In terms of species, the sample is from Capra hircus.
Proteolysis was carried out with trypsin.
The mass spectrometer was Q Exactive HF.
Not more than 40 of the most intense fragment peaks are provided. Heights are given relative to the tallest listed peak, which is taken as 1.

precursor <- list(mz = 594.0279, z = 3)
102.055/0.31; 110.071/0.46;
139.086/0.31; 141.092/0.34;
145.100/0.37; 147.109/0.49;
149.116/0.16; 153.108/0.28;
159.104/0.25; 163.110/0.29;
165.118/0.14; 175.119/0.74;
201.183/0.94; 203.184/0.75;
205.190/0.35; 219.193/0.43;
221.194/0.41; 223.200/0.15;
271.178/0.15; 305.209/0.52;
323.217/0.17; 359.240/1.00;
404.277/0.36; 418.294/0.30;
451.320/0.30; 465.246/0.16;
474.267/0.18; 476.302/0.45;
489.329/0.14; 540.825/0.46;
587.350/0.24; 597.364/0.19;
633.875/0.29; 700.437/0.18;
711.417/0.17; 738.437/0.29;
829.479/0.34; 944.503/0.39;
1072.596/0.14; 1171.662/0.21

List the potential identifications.
1. (itraq8)-VK(itraq8)DEIIDAIR [0.99]

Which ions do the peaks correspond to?
E immonium at 102.055, y1 at 175.119, y2-NH3 at 271.178, y3 at 359.240, b1 at 404.277, y4 at 474.267, b3^2 at 476.302, b4^2 at 540.825, y5 at 587.350, b5^2 at 597.364, y6 at 700.437, b7^2 at 711.417, b8-NH3^2 at 738.437, y7 at 829.479, y8 at 944.503

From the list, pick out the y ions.
y1, y3, y4, y5, y6, y7 and y8.